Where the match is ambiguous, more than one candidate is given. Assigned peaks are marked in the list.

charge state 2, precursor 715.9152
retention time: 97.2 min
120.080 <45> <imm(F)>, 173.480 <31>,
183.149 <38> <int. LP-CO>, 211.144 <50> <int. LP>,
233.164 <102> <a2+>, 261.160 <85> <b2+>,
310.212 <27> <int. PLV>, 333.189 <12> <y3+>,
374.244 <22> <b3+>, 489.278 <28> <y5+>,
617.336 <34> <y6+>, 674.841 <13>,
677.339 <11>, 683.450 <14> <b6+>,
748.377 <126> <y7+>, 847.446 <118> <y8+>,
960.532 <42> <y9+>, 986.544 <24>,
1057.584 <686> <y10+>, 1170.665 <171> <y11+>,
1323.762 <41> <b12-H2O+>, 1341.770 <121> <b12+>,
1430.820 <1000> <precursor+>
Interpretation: FLLPLVMQGVSRA 99%
Molecular formula: C66H111N17O16S
Mass error: +3.0 ppm
Backbone bonds with an ion: 9 of 12
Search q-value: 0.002
From protein: Interferon gamma receptor 1 (IFNGR1, P15260)
Protein positions: 5-17
Protein's organism: Homo sapiens
Precursor neutral mass: 1429.816 Da
Order not shown by the fragments: F1-L2, G9-V10, S11-R12

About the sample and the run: Organism: Homo sapiens. Sample details: run type: fraction series; strain: SK-N-MC expressing HLA-A*02:01; material: cells; health: Ewing sarcoma; treatment: untreated; extract: HLA class I peptides (bb7.2 immunoprecipitation); fraction: 6. There was no protease digestion in this experiment. The mass spectrometer was Orbitrap Fusion.